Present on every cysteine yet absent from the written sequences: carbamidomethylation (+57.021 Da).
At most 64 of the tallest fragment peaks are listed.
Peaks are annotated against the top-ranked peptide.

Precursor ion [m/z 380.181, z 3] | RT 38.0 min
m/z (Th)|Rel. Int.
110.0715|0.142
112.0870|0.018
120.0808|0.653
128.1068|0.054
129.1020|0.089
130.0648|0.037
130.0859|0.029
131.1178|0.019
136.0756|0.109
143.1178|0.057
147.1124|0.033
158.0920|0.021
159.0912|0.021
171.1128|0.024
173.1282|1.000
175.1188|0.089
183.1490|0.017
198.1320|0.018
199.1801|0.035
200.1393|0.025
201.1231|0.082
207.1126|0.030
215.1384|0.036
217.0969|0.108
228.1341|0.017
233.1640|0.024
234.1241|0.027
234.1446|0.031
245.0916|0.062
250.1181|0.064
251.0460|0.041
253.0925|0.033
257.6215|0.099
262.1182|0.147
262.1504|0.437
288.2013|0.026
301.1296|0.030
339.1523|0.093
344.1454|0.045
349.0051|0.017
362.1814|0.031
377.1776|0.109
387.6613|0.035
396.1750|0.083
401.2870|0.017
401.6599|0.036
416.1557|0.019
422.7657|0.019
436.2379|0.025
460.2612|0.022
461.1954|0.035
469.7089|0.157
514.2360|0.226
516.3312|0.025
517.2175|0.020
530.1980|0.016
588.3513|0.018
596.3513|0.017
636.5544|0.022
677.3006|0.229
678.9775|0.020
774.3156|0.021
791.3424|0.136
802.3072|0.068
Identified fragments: 173.1282 -> a2, 120.0808 -> imm F, 262.1504 -> y2, 677.3006 -> y5, 514.2360 -> y4, 469.7089 -> y7++, 262.1182 -> internal-FN, 110.0715 -> imm H, 791.3424 -> y6, 377.1776 -> y3, 136.0756 -> imm Y, 257.6215 -> y4++, 339.1523 -> y5++, 175.1188 -> y1, 396.1750 -> y6++, 201.1231 -> b2, 387.6613 -> y6-NH3++, 461.1954 -> y7-NH3++, 253.0925 -> internal-HD, 301.1296 -> internal-YH, 234.1241 -> internal-FN-CO, 158.0920 -> y1-NH3, 774.3156 -> y6-NH3, 416.1557 -> internal-YHD, 112.0870 -> imm R-NH3, 530.1980 -> internal-NYHD
Peptide call: SLFNYHDSR
Match confidence: near certain
PTMs: none | Calculated mass: 1137.5203 Da | Backbone bonds with an ion: 7 of 8 | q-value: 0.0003 | Neutral mass: 1137.521 Da

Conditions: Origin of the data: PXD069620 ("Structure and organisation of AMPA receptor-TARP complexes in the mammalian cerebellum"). The sample derives from Sus scrofa domesticus. Recorded for this sample: material: cerebellar synaptosome AMPA receptor complexes; treatment: GluA4 nanobody (Nb74) pull-down. Protein cleavage by trypsin. Acquired on Q Exactive Plus with HCD.